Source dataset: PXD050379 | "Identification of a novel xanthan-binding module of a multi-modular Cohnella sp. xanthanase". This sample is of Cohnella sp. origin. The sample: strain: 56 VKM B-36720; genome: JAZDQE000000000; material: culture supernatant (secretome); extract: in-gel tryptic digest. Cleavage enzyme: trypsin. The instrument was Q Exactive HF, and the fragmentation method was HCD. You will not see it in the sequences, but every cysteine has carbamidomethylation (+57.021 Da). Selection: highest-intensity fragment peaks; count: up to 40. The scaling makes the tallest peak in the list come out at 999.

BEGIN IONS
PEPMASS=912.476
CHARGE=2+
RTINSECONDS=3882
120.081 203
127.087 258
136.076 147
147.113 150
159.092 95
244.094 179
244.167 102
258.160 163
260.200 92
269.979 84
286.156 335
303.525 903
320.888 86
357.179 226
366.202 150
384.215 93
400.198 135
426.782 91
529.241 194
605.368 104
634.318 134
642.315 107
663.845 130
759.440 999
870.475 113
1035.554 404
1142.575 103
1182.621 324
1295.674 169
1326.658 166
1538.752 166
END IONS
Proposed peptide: VWNELFFEPGPIFTK
Estimated confidence: very strong, 99%
Calculated mass: 1822.9294 Da
Cleavages seen: 8 of 14
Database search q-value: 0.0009
Source protein: Glucose-1-phosphate adenylyltransferase subunit GlgD (glgD, A0ABT6TEQ2)
Protein positions: 259-273
Observed mass: 1822.937 Da
What each peak is: immonium F at 120.081 | y1 at 147.113 | immonium W at 159.092 | int(NE) at 244.094 | a2 at 258.160 | b2 at 286.156 | int(NEL) at 357.179 | b3 at 400.198 | b4 at 529.241 | y5 at 605.368 | y7 at 759.440 | y8-H2O at 870.475 | y9 at 1035.554 | y10 at 1182.621